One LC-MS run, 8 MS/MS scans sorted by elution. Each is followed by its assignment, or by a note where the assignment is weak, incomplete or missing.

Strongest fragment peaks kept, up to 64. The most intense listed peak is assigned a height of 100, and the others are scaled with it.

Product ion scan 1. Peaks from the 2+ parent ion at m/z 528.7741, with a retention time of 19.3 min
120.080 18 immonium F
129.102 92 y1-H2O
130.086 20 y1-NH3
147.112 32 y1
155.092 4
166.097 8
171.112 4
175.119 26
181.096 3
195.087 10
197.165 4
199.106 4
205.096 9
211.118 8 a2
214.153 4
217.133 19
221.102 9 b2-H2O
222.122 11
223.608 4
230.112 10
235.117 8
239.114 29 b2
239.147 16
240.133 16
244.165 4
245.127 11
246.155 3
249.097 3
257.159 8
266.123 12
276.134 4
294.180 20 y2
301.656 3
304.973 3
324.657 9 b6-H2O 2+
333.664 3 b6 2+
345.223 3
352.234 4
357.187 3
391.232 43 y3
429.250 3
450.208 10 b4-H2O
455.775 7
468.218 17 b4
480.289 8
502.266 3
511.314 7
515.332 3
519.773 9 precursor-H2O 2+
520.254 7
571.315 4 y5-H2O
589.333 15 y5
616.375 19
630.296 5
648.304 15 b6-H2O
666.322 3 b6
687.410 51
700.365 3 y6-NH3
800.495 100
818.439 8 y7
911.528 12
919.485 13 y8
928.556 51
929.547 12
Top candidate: HTTQPTPFK [99%]
Intensity explained: 43% | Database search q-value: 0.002 | Protein: E3 SUMO-protein ligase RanBP2 (Ranbp2, Q9ERU9) | Observed mass: 1055.534 Da

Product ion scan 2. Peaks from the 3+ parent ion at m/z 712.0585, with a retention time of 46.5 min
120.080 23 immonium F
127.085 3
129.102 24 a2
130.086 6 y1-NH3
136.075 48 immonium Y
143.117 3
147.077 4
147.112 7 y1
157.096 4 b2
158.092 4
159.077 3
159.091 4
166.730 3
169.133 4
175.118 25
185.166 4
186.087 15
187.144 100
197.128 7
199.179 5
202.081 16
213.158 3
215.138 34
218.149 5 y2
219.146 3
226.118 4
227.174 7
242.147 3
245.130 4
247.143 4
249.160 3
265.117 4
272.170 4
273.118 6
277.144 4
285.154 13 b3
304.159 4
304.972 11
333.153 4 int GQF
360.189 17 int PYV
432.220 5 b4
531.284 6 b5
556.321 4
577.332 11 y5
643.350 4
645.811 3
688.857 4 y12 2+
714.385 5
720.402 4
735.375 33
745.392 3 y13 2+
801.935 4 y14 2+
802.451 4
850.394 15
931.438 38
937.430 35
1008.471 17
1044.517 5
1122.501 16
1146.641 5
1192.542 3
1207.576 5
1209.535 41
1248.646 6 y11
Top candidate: VGQFVLIQGEDNKKPYVAK as its M+1 isotope [98%]
Intensity explained: 26% | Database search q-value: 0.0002 | Protein: Origin recognition complex subunit 1 (Orc1, Q9Z1N2) | Observed mass: 2133.154 Da (M+1 peak)

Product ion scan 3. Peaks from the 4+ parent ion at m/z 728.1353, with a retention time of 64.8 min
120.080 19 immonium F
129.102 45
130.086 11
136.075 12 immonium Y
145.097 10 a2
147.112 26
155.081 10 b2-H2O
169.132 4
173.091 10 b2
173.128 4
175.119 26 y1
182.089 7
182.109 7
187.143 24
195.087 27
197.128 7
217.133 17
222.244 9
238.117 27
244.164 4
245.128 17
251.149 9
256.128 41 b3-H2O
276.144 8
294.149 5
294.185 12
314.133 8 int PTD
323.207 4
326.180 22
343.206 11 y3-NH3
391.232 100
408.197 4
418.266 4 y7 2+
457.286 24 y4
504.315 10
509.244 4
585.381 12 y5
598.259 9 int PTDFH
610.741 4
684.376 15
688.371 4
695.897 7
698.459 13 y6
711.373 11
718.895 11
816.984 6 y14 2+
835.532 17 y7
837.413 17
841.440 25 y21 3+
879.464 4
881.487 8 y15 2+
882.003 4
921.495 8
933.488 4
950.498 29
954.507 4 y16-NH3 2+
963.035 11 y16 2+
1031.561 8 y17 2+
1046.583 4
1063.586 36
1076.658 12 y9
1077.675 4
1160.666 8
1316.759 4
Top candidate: ATTLPTDFHYETDNLIQLHLKPGKR as its M+1 isotope [99%]
Intensity explained: 34% | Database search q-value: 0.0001 | Protein: Condensin complex subunit 2 (Ncaph, Q8C156) | Observed mass: 2908.512 Da (M+1 peak)

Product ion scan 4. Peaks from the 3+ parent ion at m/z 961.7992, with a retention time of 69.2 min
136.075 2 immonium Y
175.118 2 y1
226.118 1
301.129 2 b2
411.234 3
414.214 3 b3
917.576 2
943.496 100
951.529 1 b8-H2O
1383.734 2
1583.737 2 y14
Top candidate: YHLMPIITPAYPQQN[Deamidated]STYNVSTSTR [25%]; or YHLMPIITPAYPQQNSTYN[Deamidated]VSTSTR [25%]
Same sequence; the site is what is uncertain.
Observed mass: 2882.376 Da

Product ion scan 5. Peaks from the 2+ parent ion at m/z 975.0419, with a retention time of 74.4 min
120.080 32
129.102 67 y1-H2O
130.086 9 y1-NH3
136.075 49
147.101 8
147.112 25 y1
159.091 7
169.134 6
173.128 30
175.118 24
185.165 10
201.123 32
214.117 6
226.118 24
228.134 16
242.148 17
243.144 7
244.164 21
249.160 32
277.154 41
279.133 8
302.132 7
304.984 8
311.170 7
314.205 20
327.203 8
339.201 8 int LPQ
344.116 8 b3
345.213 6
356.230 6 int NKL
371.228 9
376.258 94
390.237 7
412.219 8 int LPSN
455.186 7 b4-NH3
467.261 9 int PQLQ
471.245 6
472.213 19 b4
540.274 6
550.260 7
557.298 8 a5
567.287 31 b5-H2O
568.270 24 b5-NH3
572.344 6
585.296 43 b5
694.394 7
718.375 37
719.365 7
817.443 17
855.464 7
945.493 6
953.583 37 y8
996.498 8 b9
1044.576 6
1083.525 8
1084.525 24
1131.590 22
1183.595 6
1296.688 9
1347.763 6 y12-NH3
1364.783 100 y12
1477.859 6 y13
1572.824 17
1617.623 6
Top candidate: NN[Deamidated]NKLPSNLPQLQNLIK [50%]; or NNN[Deamidated]KLPSNLPQLQNLIK [20%]; or N[Deamidated]NNKLPSNLPQLQNLIK [10%]
Same sequence; the site is what is uncertain.
Observed mass: 1948.069 Da

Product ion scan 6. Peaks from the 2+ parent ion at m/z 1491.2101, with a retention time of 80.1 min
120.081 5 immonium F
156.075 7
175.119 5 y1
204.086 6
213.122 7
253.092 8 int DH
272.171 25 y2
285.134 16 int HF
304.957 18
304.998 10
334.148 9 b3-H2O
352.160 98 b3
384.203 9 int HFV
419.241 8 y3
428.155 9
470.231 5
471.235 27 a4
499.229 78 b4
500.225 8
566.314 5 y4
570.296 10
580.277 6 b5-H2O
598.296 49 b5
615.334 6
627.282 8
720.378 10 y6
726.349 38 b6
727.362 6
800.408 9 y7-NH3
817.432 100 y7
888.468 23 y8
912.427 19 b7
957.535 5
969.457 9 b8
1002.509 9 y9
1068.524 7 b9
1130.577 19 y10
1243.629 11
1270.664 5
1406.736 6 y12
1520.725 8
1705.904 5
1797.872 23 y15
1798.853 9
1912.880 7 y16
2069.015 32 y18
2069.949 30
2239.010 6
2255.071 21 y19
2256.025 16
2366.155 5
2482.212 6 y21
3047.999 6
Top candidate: VDHFVQWGVDNYNYLQNAPPGFFPR as its M+1 isotope [99%]
Intensity explained: 77% | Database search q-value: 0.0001 | Protein: MICOS complex subunit Mic26 (Apoo, Q9DCZ4) | Observed mass: 2980.406 Da (M+1 peak)

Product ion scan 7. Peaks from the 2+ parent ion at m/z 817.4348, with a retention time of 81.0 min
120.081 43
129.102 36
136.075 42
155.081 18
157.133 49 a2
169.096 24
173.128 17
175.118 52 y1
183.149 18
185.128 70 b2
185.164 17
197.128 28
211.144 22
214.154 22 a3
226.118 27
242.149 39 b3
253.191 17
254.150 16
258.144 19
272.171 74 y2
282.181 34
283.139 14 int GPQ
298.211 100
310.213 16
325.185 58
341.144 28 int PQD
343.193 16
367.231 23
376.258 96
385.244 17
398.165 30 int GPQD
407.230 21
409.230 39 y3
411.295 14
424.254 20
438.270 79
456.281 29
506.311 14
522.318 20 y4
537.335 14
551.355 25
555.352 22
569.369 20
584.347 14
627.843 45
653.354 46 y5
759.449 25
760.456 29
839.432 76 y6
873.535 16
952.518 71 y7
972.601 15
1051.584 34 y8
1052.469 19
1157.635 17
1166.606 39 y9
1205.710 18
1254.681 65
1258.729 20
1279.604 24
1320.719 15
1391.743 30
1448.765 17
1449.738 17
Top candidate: ALGPQDVLWMLHPR as its M+1 isotope [99%]
Intensity explained: 34% | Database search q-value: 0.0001 | Observed mass: 1632.855 Da (M+1 peak)

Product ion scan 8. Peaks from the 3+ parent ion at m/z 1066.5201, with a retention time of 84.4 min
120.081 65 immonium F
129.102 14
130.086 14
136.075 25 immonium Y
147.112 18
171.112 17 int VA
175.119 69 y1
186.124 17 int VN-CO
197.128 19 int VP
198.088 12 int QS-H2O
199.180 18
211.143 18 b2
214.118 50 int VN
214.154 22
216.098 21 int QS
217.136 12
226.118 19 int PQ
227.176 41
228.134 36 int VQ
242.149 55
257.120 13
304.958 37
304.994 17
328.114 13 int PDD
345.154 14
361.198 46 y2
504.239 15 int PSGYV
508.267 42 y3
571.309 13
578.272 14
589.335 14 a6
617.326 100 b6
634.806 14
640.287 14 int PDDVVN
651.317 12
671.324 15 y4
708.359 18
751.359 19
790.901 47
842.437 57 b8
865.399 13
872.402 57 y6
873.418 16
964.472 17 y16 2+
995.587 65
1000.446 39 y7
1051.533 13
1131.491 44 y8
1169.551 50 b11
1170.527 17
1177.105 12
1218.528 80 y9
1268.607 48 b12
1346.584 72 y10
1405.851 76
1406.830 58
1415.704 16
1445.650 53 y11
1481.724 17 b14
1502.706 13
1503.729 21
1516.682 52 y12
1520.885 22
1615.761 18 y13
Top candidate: LPSGYVPQPDDVVNVVAVQSMQSNYFWR as its M+2 isotope [99%]
Intensity explained: 62% | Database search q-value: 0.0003 | Protein: Cancer/testis antigen 55 (Ct55, Q14BQ3) | Observed mass: 3196.538 Da (M+2 peak)

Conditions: Species of origin: Mus musculus. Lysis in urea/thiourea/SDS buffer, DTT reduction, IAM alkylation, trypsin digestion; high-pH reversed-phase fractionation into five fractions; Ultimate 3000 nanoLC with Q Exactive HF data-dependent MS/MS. Sample conditions: material: male germ cells; fraction: fraction 5. The peptides come from proteins digested with trypsin. Fragmentation by HCD; spectra measured on Q Exactive HF.